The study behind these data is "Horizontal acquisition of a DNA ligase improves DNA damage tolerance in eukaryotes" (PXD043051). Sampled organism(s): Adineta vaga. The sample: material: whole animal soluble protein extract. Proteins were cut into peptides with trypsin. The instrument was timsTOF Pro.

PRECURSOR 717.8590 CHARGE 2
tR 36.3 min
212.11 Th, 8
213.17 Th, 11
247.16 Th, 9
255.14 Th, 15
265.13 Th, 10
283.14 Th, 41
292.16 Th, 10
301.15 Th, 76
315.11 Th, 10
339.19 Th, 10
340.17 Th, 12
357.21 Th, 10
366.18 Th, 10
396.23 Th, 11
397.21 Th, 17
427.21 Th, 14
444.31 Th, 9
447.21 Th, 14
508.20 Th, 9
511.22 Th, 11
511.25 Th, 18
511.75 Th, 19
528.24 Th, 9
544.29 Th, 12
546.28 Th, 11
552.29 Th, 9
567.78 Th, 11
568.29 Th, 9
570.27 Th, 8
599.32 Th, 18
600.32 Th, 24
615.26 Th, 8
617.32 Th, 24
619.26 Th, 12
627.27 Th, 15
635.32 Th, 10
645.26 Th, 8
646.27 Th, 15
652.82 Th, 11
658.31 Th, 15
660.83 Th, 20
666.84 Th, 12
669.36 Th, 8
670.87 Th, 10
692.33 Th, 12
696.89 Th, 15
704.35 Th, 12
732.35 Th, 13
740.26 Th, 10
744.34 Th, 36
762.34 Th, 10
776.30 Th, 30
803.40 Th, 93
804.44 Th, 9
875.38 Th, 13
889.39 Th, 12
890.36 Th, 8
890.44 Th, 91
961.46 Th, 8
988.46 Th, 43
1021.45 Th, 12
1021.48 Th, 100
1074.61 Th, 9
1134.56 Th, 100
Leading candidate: NSVLMSGFSHEVK
Certainty: 0.99
Lower-ranked matches: none
Modifications: none
Formula: C62H99N17O20S
Calculated mass: 1433.6973 Da
Cleavages seen: 7 of 12
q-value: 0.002
Residues whose order the peaks leave open: G7-F8, S9-K13
Marked peaks: y5 599.32 | y7 803.40 | y8 890.44 | y9 1021.48 | y9^2+ 511.25 | y10 1134.56 | y10^2+ 567.78 | y11^2+ 617.32 | y12^2+ 660.83 | b3 301.15 | y3-H2O 357.21 | b3-H2O 283.14 | b4-H2O 396.23 | b4-NH3 397.21 | b5-NH3 528.24 | internal-HEV 366.18